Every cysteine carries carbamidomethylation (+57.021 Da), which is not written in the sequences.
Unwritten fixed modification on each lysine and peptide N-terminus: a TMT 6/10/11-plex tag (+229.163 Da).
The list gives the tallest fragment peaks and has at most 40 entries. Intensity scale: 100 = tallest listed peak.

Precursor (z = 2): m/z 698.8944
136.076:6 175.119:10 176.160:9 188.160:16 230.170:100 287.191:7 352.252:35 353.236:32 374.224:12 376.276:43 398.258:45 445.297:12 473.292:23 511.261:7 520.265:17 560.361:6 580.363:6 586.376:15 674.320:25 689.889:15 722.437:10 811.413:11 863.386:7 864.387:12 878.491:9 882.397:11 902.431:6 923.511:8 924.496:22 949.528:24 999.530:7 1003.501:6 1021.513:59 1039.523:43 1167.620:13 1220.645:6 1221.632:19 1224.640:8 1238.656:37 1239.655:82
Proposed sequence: GSVLPNSDK with a sodium ion in place of a proton (+21.982 Da); the site is not settled
How sure: 0.90
Lower-ranked matches: nothing close
Neutral mass: 1395.774 Da
Peaks accounted for: 230.170 -> tag ion, 287.191 -> b1, 374.224 -> b2, 376.276 -> y1, 445.297 -> a3, 473.292 -> b3, 586.376 -> b4, 689.889 -> prec-H2O^2+, 811.413 -> y5, 924.496 -> y6, 1003.501 -> b8-H2O, 1021.513 -> b8

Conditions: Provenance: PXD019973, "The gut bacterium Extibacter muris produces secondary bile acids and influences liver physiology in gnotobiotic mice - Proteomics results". The sample was taken from Mus musculus. Liver lysed in urea/CHAPS buffer, desalted, TMT-10-plex labelled; nano-UPLC (C18, 150 min gradient) on Q Exactive HF; search against mouse UniProt in ProteomeDiscoverer 2.2. Conditions of this sample: material: liver. Proteolysis: trypsin. The mass spectrometer was Q Exactive HF.